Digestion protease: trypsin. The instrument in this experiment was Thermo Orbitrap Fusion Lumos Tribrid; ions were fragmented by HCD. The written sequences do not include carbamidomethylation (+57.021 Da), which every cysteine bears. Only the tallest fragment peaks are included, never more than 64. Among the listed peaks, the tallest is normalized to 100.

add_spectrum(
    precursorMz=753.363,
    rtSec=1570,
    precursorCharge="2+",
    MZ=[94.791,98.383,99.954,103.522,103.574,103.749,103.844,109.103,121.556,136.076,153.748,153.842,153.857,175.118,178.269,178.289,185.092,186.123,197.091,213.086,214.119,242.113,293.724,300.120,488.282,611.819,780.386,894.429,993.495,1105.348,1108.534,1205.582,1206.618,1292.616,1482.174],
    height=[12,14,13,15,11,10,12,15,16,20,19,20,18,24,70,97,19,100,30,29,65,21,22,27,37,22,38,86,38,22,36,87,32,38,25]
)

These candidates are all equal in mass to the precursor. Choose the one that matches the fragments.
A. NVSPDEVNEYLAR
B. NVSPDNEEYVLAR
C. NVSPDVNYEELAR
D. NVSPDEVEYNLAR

NVSPDVNYEELAR, option C.

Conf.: high
What each peak is: immonium Y = 136.076; y(1) = 175.118; int(SP) = 185.092; a(2) = 186.123; b(2)-NH3 = 197.091; int(PD) = 213.086; b(2) = 214.119; int(SPD) = 300.120; y(4) = 488.282; y(6) = 780.386; y(7) = 894.429; y(8) = 993.495; y(9) = 1108.534; y(10) = 1205.582; y(11) = 1292.616